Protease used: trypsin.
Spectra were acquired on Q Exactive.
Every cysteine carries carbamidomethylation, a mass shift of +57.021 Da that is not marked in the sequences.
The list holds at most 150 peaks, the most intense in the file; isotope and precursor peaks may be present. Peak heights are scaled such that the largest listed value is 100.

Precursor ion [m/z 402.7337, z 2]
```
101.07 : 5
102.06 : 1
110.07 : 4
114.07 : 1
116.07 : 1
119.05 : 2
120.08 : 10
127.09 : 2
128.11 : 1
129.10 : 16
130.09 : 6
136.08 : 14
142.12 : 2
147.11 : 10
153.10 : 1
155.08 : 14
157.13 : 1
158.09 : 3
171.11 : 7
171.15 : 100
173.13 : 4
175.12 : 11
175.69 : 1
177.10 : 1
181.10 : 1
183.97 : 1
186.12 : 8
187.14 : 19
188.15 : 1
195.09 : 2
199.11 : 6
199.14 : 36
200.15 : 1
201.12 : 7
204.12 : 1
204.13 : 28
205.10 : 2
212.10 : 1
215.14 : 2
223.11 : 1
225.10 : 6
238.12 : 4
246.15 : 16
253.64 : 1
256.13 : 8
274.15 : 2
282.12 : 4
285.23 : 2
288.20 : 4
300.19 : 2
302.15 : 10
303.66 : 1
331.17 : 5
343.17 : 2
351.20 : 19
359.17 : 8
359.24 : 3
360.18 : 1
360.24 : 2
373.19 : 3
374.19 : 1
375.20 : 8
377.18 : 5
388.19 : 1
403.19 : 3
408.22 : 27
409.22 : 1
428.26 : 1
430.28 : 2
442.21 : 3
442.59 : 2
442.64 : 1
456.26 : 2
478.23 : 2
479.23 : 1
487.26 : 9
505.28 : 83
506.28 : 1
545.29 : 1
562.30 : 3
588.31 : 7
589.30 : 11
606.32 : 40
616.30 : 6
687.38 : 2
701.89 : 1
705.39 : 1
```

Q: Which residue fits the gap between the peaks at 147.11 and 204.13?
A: The spacing of 57.02 matches glycine (G), whose residue mass is 57.02.

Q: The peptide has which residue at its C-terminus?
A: K, lysine.

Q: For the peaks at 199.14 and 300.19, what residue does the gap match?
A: Peak-to-peak difference 101.05; matches threonine (T), residue mass 101.05.

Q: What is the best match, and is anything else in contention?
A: VVTPGFGK, 99%

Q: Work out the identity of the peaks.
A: 147.11 = y1 | 204.13 = y2 | 351.20 = y3 | 408.22 = y4 | 505.28 = y5 | 606.32 = y6 | 303.66 = y6(2+) | 705.39 = y7 | 199.14 = b2 | 300.19 = b3 | 129.10 = y1-H2O | 130.09 = y1-NH3 | 186.12 = y2-H2O | 588.31 = y6-H2O | 589.30 = y6-NH3 | 687.38 = y7-H2O | 171.15 = a2 | 127.09 = internal PG-CO | 155.08 = internal PG | 171.11 = internal TP-CO | 173.13 = internal VT-CO | 177.10 = internal GF-CO | 181.10 = internal TP-H2O | 199.11 = internal TP | 201.12 = internal VT | 205.10 = internal GF | 238.12 = internal TPG-H2O | 256.13 = internal TPG | 302.15 = internal PGF | 359.17 = internal PGFG | 403.19 = internal TPGF | 120.08 = imm F | 200.15 = b2 M+1 | 360.18 = internal PGFG M+1 | 409.22 = y4 M+1 | 506.28 = y5 M+1

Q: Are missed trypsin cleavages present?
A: Count: 0.